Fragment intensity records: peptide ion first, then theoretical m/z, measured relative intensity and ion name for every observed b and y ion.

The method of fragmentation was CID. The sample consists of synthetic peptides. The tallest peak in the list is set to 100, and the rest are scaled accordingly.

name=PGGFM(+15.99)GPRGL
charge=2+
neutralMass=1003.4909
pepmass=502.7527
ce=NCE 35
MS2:
* 155.081 <7> [b2]
* 189.123 <4> [y2]
* 212.103 <12> [b3]
* 323.671 <10> [y6(2+)]
* 345.224 <6> [y3]
* 359.171 <31> [b4]
* 397.205 <9> [y7(2+)]
* 408.695 <31> [b8(2+)]
* 425.716 <32> [y8(2+)]
* 437.205 <51> [b9(2+)]
* 442.277 <84> [y4]
* 454.226 <9> [y9(2+)]
* 499.299 <54> [y5]
* 563.228 <12> [b6]
* 646.334 <100> [y6]
* 660.281 <1> [b7]
* 793.403 <19> [y7]
* 816.382 <1> [b8]
* 850.424 <50> [y8]
* 873.404 <6> [b9]
* 907.445 <3> [y9]

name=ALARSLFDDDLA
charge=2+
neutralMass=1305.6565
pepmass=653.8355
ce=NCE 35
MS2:
* 203.139 <2> [y2]
* 412.267 <5> [b4]
* 495.256 <2> [b9(2+)]
* 548.220 <5> [y5]
* 552.770 <48> [b10(2+)]
* 561.775 <3> [y10(2+)]
* 609.312 <100> [b11(2+)]
* 612.383 <15> [b6]
* 618.317 <2> [y11(2+)]
* 695.288 <8> [y6]
* 759.451 <17> [b7]
* 874.478 <8> [b8]
* 989.505 <6> [b9]
* 1104.532 <38> [b10]
* 1122.543 <3> [y10]

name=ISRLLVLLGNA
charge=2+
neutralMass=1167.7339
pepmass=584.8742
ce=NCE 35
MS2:
* 201.123 <2> [b2]
* 204.098 <5> [y2]
* 261.119 <20> [y3]
* 341.734 <3> [b6(2+)]
* 357.224 <11> [b3]
* 374.203 <27> [y4]
* 398.276 <11> [b7(2+)]
* 454.818 <19> [b8(2+)]
* 470.309 <27> [b4]
* 483.329 <12> [b9(2+)]
* 484.816 <2> [y9(2+)]
* 487.287 <43> [y5]
* 528.332 <18> [y10(2+)]
* 540.350 <72> [b10(2+)]
* 682.461 <63> [b6]
* 699.440 <4> [y7]
* 795.545 <62> [b7]
* 812.524 <4> [y8]
* 908.629 <100> [b8]
* 965.651 <20> [b9]
* 968.625 <2> [y9]
* 1055.657 <2> [y10]

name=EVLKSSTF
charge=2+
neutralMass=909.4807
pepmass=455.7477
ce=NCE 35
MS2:
* 166.086 <60> [y1]
* 229.118 <7> [b2]
* 267.134 <16> [y2]
* 322.684 <1> [b6(2+)]
* 341.692 <19> [y6(2+)]
* 342.202 <8> [b3]
* 354.166 <4> [y3]
* 373.208 <9> [b7(2+)]
* 391.226 <3> [y7(2+)]
* 441.198 <100> [y4]
* 470.297 <2> [b4]
* 569.293 <53> [y5]
* 644.361 <2> [b6]
* 682.377 <27> [y6]
* 745.409 <8> [b7]

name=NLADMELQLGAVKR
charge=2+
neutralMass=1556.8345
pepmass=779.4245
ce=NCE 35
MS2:
* 228.134 <4> [b2]
* 299.171 <5> [b3]
* 303.214 <6> [y2]
* 402.282 <9> [y3]
* 414.198 <7> [b4]
* 442.787 <2> [y8(2+)]
* 473.319 <9> [y4]
* 507.309 <2> [y9(2+)]
* 530.341 <47> [y5]
* 545.239 <3> [b5]
* 572.829 <29> [y10(2+)]
* 630.342 <16> [y11(2+)]
* 643.425 <40> [y6]
* 665.861 <52> [y12(2+)]
* 674.281 <11> [b6]
* 722.403 <8> [y13(2+)]
* 771.484 <100> [y7]
* 787.365 <4> [b7]
* 884.568 <50> [y8]
* 915.424 <7> [b8]
* 1013.610 <37> [y9]
* 1028.508 <9> [b9]
* 1085.530 <3> [b10]
* 1144.651 <27> [y10]
* 1156.567 <5> [b11]
* 1255.635 <6> [b12]
* 1259.678 <29> [y11]
* 1330.715 <23> [y12]

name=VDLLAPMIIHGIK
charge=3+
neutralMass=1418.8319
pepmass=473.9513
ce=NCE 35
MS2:
* 215.103 <13> [b2]
* 227.642 <1> [y4(2+)]
* 328.187 <7> [b3]
* 441.271 <3> [b4]
* 454.773 <22> [y8(2+)]
* 490.292 <56> [y9(2+)]
* 512.308 <1> [b5]
* 546.834 <26> [y10(2+)]
* 567.361 <2> [y5]
* 603.376 <100> [y11(2+)]
* 660.889 <24> [y12(2+)]
* 680.445 <1> [y6]
* 908.539 <4> [y8]

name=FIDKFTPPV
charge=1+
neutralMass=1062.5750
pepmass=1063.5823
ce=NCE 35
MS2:
* 312.192 <3> [y3]
* 376.187 <2> [b3]
* 504.282 <8> [b4]
* 651.350 <13> [b5]
* 688.403 <2> [y6]
* 752.398 <100> [b6]
* 803.430 <2> [y7]
* 849.451 <6> [b7]
* 946.503 <2> [b8]

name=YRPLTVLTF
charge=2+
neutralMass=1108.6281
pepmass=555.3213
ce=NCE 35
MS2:
* 166.086 <10> [y1]
* 265.658 <2> [b4(2+)]
* 267.134 <20> [y2]
* 320.172 <4> [b2]
* 380.218 <4> [y3]
* 417.224 <3> [b3]
* 472.782 <100> [b8(2+)]
* 473.790 <18> [y8(2+)]
* 479.286 <3> [y4]
* 631.356 <6> [b5]
* 730.425 <12> [b6]
* 790.471 <9> [y7]
* 843.509 <38> [b7]
* 944.556 <20> [b8]
* 946.572 <1> [y8]

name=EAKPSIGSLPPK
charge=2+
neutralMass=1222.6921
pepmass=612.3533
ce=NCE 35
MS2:
* 201.087 <1> [b2]
* 244.166 <6> [y2]
* 329.182 <3> [b3]
* 341.218 <32> [y3]
* 342.190 <5> [b7(2+)]
* 385.706 <1> [b8(2+)]
* 399.740 <1> [y8(2+)]
* 442.248 <2> [b9(2+)]
* 448.266 <8> [y9(2+)]
* 454.302 <6> [y4]
* 490.774 <1> [b10(2+)]
* 512.313 <32> [y10(2+)]
* 539.301 <2> [b11(2+)]
* 541.334 <4> [y5]
* 547.832 <41> [y11(2+)]
* 598.356 <11> [y6]
* 626.351 <1> [b6]
* 683.372 <4> [b7]
* 711.440 <3> [y7]
* 770.404 <1> [b8]
* 798.472 <3> [y8]
* 883.488 <13> [b9]
* 895.525 <100> [y9]
* 980.541 <2> [b10]
* 1023.620 <1> [y10]
* 1077.594 <5> [b11]
* 1094.657 <5> [y11]